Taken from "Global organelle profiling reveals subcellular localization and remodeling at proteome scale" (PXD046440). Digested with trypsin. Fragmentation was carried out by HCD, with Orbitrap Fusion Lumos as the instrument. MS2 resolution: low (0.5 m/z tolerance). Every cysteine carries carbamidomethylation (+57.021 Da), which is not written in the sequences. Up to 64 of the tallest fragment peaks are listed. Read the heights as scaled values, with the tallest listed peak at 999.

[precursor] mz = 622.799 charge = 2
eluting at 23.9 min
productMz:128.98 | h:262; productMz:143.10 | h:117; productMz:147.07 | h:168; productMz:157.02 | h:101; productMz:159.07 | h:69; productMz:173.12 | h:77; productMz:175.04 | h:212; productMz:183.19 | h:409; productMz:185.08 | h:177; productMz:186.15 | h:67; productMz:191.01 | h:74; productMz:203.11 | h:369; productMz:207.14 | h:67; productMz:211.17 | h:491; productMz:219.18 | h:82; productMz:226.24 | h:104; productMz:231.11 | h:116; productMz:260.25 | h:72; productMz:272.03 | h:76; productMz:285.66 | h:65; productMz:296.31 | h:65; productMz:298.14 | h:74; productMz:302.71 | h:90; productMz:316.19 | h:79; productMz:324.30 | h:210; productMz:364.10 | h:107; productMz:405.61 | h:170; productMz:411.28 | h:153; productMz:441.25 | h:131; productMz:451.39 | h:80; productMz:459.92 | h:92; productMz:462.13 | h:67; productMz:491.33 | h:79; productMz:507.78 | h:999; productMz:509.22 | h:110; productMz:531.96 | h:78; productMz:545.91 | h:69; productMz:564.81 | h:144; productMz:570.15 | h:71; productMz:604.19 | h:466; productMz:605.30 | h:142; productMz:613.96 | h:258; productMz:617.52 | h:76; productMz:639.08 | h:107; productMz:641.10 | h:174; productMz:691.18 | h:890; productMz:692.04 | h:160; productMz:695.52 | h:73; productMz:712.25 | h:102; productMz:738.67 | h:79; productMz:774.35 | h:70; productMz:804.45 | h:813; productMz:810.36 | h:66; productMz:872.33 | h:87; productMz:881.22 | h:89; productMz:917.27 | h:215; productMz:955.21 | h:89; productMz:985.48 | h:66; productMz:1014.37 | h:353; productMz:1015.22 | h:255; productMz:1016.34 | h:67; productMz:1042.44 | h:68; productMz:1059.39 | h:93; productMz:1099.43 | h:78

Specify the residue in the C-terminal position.
That is arginine (R).

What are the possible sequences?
{"TEPLISPGCDR": 0.99}

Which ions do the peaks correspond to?
| m/z | ion |
|---|---|
| 157.02 | y1-H2O |
| 175.04 | y1 |
| 203.11 | a2 |
| 231.11 | b2 |
| 272.03 | y2-H2O |
| 302.71 | y5++ |
| 441.25 | b4 |
| 507.78 | y9++ |
| 604.19 | y5 |
| 605.30 | y5 isotope |
| 613.96 | precursor-H2O++ |
| 641.10 | b6 |
| 691.18 | y6 |
| 692.04 | y6 isotope |
| 804.45 | y7 |
| 917.27 | y8 |
| 955.21 | b9 |
| 1014.37 | y9 |
| 1015.22 | y9 isotope |
| 1042.44 | a10 |

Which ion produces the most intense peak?
m/z 507.78: y9++, the last 9 residues (PLISPGCDR), charge 2+.

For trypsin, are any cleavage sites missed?
Missed sites: 0.

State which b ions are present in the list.
b2, b4, b6 and b9.